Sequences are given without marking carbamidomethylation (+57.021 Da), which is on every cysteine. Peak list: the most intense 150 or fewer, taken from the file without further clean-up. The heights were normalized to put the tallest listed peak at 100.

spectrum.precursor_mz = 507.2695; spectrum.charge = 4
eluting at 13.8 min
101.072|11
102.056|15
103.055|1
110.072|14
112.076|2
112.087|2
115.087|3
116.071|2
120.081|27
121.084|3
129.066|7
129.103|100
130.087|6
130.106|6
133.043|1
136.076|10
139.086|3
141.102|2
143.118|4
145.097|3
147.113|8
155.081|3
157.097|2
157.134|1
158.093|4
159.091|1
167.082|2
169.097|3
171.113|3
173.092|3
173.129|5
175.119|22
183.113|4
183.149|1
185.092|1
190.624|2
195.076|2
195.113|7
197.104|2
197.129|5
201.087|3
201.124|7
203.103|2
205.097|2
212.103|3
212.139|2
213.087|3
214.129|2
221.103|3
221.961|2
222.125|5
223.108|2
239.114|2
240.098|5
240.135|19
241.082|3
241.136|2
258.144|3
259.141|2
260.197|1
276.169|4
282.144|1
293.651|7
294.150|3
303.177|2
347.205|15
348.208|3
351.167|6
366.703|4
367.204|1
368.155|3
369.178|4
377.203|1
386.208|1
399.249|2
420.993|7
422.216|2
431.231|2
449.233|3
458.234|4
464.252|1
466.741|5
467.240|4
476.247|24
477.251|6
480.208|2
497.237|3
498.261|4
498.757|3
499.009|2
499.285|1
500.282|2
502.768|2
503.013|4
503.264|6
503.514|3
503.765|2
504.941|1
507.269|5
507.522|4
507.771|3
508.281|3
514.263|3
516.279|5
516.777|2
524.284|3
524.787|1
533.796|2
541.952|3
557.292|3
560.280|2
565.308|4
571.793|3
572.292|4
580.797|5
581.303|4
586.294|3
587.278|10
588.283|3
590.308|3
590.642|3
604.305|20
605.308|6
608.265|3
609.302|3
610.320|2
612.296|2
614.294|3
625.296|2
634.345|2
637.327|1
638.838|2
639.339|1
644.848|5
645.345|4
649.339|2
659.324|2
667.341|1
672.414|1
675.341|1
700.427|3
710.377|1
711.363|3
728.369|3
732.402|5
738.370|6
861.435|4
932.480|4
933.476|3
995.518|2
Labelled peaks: y1 175.119, y2 276.169, y3 347.205, y4 476.247, y5 604.305, y6 732.402, y6^2+ 366.703, y8 932.480, y8^2+ 466.741, y9^2+ 516.279, y10^2+ 580.797, y11^2+ 644.848, b2 240.135, b3 369.178, b3^2+ 185.092, b4 497.237, b5 625.296, b8 995.518, b8^2+ 498.261, y1-NH3 158.093, y2-NH3 259.141, y4-H2O 458.234, y5-H2O 586.294, y5-NH3 587.278, y5-H2O^2+ 293.651, y7-H2O^2+ 422.216, y10-H2O^2+ 571.793, y10-NH3^2+ 572.292, b2-H2O 222.125, b2-NH3 223.108, b3-H2O 351.167, b4-NH3 480.208, b5-NH3 608.265, b11-H2O^2+ 638.838, a2 212.139, p-H2O^4+ 502.768, p-NH3^4+ 503.013, p^4+ 507.269, internal QLKE 499.285, internal KEQQ 514.263, Q immonium 101.072, E immonium 102.056, R-NH3 immonium 112.087, b2 iso1 241.136, y5-H2O^2+ iso1 294.150, y3 iso1 348.208, y6^2+ iso1 367.204, y8^2+ iso1 467.240, y4 iso1 477.251, p-NH3^4+ iso1 503.264, p-NH3^4+ iso2 503.514, p-NH3^4+ iso3 503.765, p^4+ iso1 507.522, p^4+ iso2 507.771, y9^2+ iso1 516.777, y10^2+ iso1 581.303, y5-NH3 iso1 588.283, y5 iso1 605.308, b11-H2O^2+ iso1 639.339, y11^2+ iso1 645.345, y8 iso1 933.476
Interpretation: [Gln->pyro-Glu]-QKEQQLKEVAEKQEATR, probability 99%
Mods: cyclisation to pyroglutamate on the N-terminus
Calculated mass: 2025.0491 Da
Mass error: -0.1 ppm
Matched intensity: 45%
Bonds covered: 14 of 16
Order not fixed by the main ion series: Q1-K2, A10-E11

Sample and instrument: The specimen is from Homo sapiens. The sample: material: peripheral blood mononuclear cells; treatment: untreated control; extract: nuclear proteins; method: Q Exactive LC-MS/MS. Enzyme used for proteolysis: trypsin. The method of fragmentation was HCD.